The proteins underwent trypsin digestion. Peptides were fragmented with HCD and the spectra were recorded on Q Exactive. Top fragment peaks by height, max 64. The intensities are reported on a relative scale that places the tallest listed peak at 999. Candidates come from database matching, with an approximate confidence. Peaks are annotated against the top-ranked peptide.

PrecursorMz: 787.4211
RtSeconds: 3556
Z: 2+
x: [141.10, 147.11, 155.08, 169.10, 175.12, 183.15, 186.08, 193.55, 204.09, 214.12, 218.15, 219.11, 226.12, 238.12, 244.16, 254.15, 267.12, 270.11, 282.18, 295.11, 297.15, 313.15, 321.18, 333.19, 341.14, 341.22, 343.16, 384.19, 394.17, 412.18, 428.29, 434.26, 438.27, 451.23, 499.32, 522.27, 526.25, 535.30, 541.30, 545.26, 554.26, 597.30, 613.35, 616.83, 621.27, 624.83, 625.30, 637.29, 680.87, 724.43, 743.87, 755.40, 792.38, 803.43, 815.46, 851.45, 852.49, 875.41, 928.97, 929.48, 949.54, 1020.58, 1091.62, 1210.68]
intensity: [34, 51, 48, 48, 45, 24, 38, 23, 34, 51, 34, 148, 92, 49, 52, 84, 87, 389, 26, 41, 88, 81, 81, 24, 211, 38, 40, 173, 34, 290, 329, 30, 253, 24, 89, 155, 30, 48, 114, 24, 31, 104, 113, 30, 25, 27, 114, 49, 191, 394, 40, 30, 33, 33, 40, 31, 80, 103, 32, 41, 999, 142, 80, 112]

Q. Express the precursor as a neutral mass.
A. 1572.828 Da, from (m/z − 1.00728) × 2.

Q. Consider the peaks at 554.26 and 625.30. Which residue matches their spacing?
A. Difference 71.04, in line with alanine (A) (residue mass 71.04).

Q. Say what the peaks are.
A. 147.11 is y1 | 218.15 is y2 | 428.29 is y4 | 499.32 is y5 | 724.43 is y8 | 852.49 is y10 | 949.54 is y11 | 1020.58 is y12 | 1091.62 is y13 | 680.87 is y16++ | 214.12 is b3 | 554.26 is b7 | 625.30 is b8 | 597.30 is a8 | 141.10 is internal AP-CO | 155.08 is internal PG | 169.10 is internal AP | 226.12 is internal APG | 254.15 is internal GVP | 270.11 is internal PGD | 282.18 is internal APL | 297.15 is internal AAPG | 341.14 is internal PGDA | 412.18 is internal PGDAA | 451.23 is internal PGAPGA

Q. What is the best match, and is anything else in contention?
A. GGVPGDAAPGAPGAAPLAK
ID confidence: very high

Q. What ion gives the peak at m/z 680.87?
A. The ion y16++ gives the peak at m/z 680.87; it corresponds to the last 16 residues (PGDAAPGAPGAAPLAK), charge 2+.

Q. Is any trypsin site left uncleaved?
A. Zero missed sites.

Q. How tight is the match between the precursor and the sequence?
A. m/z calculated: 787.4203. Resulting error: +1.0 ppm.

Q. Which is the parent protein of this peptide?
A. Serine/threonine-protein kinase PLK1 (Plk1, Q62673), residues 20 to 38.